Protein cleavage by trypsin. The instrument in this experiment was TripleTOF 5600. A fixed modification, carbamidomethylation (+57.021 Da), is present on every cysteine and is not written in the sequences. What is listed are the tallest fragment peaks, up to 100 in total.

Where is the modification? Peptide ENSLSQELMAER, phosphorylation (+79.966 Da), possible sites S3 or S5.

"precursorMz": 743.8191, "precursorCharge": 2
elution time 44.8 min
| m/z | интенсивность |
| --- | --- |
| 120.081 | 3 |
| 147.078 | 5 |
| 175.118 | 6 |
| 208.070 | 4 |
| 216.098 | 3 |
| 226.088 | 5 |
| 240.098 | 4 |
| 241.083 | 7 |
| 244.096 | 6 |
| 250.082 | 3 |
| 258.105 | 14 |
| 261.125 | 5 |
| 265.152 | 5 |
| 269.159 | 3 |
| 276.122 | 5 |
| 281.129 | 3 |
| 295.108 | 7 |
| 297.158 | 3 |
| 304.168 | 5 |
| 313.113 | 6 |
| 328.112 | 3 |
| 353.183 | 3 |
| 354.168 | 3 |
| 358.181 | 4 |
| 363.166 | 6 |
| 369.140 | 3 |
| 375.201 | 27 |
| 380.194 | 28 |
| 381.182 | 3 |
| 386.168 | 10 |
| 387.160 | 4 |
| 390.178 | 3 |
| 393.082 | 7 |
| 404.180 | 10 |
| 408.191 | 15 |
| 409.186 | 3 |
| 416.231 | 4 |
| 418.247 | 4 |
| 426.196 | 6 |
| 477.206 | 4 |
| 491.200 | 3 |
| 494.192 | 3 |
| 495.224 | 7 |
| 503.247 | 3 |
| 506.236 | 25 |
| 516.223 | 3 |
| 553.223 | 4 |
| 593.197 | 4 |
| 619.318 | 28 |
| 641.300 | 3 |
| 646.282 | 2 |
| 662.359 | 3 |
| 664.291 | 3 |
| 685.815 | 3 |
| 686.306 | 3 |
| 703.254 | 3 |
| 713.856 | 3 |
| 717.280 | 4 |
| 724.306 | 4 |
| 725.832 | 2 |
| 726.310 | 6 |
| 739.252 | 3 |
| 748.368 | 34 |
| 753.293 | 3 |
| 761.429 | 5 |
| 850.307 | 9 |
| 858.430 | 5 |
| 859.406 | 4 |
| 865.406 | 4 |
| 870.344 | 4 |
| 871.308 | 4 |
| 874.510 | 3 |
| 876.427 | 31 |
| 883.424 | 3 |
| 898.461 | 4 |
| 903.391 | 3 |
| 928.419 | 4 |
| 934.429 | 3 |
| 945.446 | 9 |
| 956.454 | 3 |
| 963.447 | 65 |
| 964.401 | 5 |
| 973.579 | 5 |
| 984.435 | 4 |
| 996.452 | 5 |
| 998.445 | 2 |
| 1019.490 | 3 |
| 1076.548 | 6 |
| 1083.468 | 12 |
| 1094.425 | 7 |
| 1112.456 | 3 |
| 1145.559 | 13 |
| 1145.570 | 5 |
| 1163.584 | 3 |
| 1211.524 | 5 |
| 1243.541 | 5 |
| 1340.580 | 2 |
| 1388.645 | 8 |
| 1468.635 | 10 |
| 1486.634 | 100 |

So it is S3: ENS(ph)LSQELMAER. Ion evidence (y8 at 963.447 and y9 at 1076.548) fits S3, not S5.

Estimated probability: 0.99
Marked peaks: 175.12: y1 | 216.10: a2 | 244.10: b2 | 304.17: y2 | 313.11: b3-H3PO4 | 375.20: y3 | 393.08: b3-H2O | 426.20: b4-H3PO4 | 506.24: y4 | 593.20: b5-H2O | 619.32: y5 | 641.30: b6-H3PO4 | 739.25: b6 | 748.37: y6 | 850.31: b7-H2O | 858.43: y7-H2O | 859.41: y7-NH3 | 876.43: y7 | 883.42: b8-H3PO4 | 945.45: y8-H2O | 963.45: y8 | 1076.55: y9 | 1094.43: b9-H2O | 1145.56: y10-H3PO4 | 1243.54: y10 | 1340.58: y11-NH3 | 1486.63: prec